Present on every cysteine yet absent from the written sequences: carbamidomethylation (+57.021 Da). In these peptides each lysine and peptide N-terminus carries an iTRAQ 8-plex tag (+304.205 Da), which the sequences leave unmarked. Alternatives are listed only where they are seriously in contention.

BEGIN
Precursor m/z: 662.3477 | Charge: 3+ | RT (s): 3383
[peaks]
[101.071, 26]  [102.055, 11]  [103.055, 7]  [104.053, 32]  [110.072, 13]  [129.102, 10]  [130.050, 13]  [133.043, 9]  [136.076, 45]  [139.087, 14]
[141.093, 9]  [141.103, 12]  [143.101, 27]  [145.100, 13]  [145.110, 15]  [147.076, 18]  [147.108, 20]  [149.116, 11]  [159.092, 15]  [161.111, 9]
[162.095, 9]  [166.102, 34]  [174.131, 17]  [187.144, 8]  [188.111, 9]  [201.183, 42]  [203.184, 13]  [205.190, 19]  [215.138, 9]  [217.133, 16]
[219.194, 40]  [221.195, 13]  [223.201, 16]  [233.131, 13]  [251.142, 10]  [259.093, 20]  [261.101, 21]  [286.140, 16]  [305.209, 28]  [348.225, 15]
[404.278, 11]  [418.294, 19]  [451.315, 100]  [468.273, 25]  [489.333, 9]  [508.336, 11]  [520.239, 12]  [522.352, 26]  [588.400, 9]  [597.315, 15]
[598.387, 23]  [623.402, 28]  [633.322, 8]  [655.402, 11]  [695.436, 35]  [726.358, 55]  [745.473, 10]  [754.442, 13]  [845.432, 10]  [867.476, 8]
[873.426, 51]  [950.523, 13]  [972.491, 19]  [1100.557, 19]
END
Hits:
#1 YEEFVQMMTAK (99%)
Modified residues: only the fixed ones | Elemental formula: C75[13C]14H141N19[15N]2O25S2 | Precursor error: -2.3 ppm | Intensity explained: 41% | Bonds covered: 10 of 10 | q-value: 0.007 | Protein match: Calmodulin (calm, Q6IT78) | Protein positions: 139-149 | Observed mass: 1984.021 Da | Cleavage: one end was not made by the enzyme
Explained peaks: 451.315 [y1], 522.352 [y2], 623.402 [y3], 754.442 [y4], 468.273 [b1], 597.315 [b2], 726.358 [b3], 873.426 [b4], 972.491 [b5], 1100.557 [b6], 867.476 [y5-H2O], 845.432 [a4], 101.071 [imm Q], 102.055 [imm E], 104.053 [imm M], 136.076 [imm Y], 305.209 [intact tag]

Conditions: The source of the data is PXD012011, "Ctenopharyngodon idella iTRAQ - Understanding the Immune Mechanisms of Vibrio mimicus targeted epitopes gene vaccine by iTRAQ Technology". The sample under study is from Ctenopharyngodon idella. Grass carp were immunised with a targeted-epitope gene vaccine against Vibrio mimicus and the host proteome was compared with a control using iTRAQ labelling. The samples were the same as those used for RNA sequencing. The peptides come from proteins digested with trypsin. Spectra from Q Exactive.